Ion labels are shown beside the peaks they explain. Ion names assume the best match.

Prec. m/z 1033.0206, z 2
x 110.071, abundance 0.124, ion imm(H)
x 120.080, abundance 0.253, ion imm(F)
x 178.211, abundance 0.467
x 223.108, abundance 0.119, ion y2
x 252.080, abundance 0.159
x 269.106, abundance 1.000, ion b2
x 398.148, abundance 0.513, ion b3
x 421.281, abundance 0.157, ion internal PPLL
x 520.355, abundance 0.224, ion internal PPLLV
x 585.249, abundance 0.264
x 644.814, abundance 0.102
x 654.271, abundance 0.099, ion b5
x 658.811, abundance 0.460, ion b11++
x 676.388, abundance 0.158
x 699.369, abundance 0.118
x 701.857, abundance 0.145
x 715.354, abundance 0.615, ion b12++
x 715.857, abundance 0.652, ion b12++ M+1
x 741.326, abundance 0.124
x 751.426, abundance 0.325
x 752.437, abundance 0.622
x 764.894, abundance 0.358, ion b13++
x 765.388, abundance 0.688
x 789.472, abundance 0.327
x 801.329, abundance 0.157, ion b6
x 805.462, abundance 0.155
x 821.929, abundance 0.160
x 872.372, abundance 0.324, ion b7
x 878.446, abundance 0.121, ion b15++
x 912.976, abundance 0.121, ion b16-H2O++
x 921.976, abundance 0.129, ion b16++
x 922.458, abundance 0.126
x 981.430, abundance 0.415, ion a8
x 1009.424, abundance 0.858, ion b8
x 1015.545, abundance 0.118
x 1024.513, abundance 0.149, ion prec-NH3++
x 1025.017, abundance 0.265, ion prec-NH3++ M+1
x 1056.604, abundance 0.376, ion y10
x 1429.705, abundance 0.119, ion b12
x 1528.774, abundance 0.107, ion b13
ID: MHEQQFAHPPLLVLNSFG
Confidence: 99%
Precursor error: +0.7 ppm | Bond coverage: 11 of 17 | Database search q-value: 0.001 | Termini: one end was not made by the enzyme

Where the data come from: Conditions of this sample: run type: standard; material: synthetic tryptic peptide pool. Instrument: Orbitrap Fusion ETD (fragmentation by HCD). Material: synthetic peptides.